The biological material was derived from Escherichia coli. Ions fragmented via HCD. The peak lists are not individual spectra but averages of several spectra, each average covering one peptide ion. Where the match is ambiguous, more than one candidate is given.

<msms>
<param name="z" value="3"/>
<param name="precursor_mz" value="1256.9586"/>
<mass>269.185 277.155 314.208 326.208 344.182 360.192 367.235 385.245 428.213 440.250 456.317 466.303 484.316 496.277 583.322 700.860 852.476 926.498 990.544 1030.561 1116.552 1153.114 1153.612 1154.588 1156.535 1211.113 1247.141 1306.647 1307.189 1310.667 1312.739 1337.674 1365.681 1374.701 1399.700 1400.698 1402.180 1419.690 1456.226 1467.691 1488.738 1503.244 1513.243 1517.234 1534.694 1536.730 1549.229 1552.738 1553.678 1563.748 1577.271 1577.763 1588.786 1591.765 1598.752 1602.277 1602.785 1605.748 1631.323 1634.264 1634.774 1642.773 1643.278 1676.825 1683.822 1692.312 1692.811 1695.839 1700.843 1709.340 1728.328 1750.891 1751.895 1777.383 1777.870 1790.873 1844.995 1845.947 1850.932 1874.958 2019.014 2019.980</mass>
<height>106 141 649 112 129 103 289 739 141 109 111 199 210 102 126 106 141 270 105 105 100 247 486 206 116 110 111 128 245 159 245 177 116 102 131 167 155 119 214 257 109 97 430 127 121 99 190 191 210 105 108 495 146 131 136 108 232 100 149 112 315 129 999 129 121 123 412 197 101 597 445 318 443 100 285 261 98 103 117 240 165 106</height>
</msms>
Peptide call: TLVAVMENYQQADGRIEVPEVLRPYMN(deam)GLEYIG
Confidence: near certain, 99%
Lower-ranked matches: none
Chemical formula: C167H262N42O53S2
Matched intensity: 53%
From protein: Serine--tRNA ligase (serS, P0A8L1)
Residues: 398-430
Protein's organism: Escherichia coli
Residues the ladder does not order: T1-L2, Q11-A12, G14-R15, I16-E17, P19-E30, I32-G33
Annotation: [(277.155, "int. YI"), (314.208, "b3"), (367.235, "b4-H2O"), (385.245, "b4"), (456.317, "a5"), (466.303, "b5-H2O"), (484.316, "b5"), (1116.552, "y19-NH3^2+"), (1153.612, "y20^2+"), (1211.113, "y21^2+"), (1310.667, "y23^2+"), (1365.681, "y24-H2O^2+"), (1374.701, "y24^2+"), (1456.226, "y25^2+"), (1513.243, "y26^2+"), (1577.763, "y27^2+"), (1634.264, "y28-H2O^2+"), (1634.774, "y28-NH3^2+"), (1643.278, "y28^2+"), (1676.825, "b15"), (1683.822, "y29-H2O^2+"), (1692.811, "y29^2+"), (1700.843, "b30-NH3^2+"), (1709.340, "b30^2+"), (1728.328, "y30^2+"), (1751.895, "y15"), (1777.870, "y31^2+"), (1790.873, "b31^2+"), (1850.932, "y16")]